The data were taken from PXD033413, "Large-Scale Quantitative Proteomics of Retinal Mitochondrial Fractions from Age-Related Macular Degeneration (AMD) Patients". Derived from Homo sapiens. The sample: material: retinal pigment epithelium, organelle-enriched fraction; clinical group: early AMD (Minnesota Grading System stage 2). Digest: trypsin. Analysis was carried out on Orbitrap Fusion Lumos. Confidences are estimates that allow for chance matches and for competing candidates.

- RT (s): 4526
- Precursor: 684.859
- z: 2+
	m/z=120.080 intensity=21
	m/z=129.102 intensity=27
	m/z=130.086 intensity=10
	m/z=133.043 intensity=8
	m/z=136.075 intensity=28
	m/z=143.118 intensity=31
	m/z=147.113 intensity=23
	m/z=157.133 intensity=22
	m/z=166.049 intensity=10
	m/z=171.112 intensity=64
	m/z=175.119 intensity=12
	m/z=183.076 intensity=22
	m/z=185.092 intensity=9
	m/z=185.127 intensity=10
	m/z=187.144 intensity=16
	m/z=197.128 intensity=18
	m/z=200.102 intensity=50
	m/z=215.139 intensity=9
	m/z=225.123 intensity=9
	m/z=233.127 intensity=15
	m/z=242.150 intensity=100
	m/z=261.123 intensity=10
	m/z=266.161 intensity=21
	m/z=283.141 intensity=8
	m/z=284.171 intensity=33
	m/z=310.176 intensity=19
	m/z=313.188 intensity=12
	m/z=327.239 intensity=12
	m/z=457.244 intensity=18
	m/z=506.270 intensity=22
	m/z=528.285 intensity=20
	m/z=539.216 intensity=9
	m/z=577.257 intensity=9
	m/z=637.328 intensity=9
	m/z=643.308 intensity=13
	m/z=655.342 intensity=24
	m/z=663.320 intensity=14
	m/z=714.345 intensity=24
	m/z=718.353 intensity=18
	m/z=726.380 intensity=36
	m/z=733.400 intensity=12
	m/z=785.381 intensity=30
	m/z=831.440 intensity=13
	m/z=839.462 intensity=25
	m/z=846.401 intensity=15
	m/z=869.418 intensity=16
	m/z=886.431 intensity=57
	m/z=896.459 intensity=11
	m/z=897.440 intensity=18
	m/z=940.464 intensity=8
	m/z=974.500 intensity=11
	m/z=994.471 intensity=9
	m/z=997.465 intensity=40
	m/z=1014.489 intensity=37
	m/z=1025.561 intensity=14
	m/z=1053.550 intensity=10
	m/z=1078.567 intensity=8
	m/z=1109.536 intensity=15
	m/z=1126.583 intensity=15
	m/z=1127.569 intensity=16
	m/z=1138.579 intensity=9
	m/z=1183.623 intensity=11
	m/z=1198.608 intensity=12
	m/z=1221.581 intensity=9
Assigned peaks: 147.11 y1 | 310.18 y2 | 457.24 y3 | 528.29 y4 | 643.31 y5 | 714.35 y6 | 785.38 y7 | 886.43 y8 | 1014.49 y9 | 1127.57 y10 | 1198.61 y11 | 171.11 b2 | 242.15 b3 | 129.10 y1-H2O | 130.09 y1-NH3 | 997.47 y9-NH3 | 143.12 a2 | 157.13 AL-CO internal | 185.13 AL internal | 120.08 imm F | 136.08 imm Y
Interpretation: VAALQTAADAFYK
Est. probability: 99%
Calculated mass: 1367.7085 Da
Backbone bonds with an ion: 11 of 12
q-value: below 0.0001
Protein match: Vacuolar protein sorting-associated protein 16 homolog (VPS16, Q9H269)
Protein's organism: Homo sapiens
Observed mass: 1367.703 Da
Residues whose order the peaks leave open: V1-A2
Probably mixed in: AQIQQFHSQIAAQTSASVLAEELHK, 4+, precursor 684.61. Ions: 200.10 b2 | 284.17 y2 | 313.19 b3 | 655.34 y5 | 726.38 y6 | 839.46 y7 | 940.46 b8 | 1025.56 y9 | 1183.62 y11